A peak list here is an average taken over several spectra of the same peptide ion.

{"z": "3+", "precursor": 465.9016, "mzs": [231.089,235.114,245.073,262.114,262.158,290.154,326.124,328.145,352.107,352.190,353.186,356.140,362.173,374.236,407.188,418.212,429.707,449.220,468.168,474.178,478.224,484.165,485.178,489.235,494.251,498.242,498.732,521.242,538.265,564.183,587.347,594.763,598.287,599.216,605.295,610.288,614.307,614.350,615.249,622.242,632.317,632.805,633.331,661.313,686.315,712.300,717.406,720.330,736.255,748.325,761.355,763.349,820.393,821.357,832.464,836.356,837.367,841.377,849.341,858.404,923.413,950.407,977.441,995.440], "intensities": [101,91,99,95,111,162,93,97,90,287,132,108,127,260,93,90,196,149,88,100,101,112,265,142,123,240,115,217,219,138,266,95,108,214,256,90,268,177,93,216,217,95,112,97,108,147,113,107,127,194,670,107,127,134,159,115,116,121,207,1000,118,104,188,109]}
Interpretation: WTIHPEEENLK
Match confidence: 0.99
Share of listed intensity explained: 49%
What each peak is:
858.404 → y7
761.355 → y6
352.190 → internal TIH
614.307 → y5-H2O
485.178 → internal PEEE
374.236 → y3
605.295 → y10(2+)
498.242 → y8(2+)
538.265 → b4
632.317 → y5
599.216 → internal PEEEN
429.707 → y7(2+)
977.441 → y8-H2O
712.300 → internal PEEENL
489.235 → y8-H2O(2+)
353.186 → internal TIH iso1
841.377 → y7-NH3
633.331 → y5 iso1
995.440 → y8
356.140 → internal PEE

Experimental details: Organism of origin: Zea mays. Precursors were fragmented using CID.